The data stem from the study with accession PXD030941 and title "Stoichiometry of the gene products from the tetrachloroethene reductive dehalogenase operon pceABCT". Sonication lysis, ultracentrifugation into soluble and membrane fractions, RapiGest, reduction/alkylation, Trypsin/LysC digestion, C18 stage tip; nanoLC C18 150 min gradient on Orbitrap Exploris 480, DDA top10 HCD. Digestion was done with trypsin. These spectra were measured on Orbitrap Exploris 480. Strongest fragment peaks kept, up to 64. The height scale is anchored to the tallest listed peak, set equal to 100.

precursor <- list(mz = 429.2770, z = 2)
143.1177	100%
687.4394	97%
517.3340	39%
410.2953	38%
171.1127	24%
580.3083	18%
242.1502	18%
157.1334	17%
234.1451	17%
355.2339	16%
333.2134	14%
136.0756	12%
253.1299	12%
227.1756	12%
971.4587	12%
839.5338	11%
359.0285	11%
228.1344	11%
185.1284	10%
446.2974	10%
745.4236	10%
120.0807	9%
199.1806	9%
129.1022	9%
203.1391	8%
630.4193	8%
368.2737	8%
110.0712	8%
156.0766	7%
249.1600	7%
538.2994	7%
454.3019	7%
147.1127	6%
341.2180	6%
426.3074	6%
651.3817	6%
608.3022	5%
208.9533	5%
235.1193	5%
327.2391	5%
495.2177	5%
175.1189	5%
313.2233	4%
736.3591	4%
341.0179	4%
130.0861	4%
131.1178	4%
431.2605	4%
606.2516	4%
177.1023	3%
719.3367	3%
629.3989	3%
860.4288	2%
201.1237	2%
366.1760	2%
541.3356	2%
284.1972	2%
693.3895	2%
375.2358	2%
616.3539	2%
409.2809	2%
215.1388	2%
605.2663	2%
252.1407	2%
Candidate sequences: {"GLGIALVSK": 0.99}
Chemical formula: C39H72N10O11
Calculated monoisotopic mass: 856.5382 Da
Mass error: +1.4 ppm
Matched intensity: 58%
Bond coverage: 7 of 8
Neutral mass: 856.539 Da
Interpreted peaks:
  143.12 a2
  687.44 y7
  517.33 y5
  171.11 b2
  242.15 int(GIA)
  157.13 int(IA-28)
  234.15 y2
  355.23 int(LGIA)
  333.21 y3
  228.13 b3
  185.13 int(IA)
  446.30 y4
  129.10 y1-18
  630.42 y6
  147.11 y1
  341.22 b4
  313.22 a4
  130.09 y1-17
  284.20 int(LGI)
  215.14 y4-17(2+)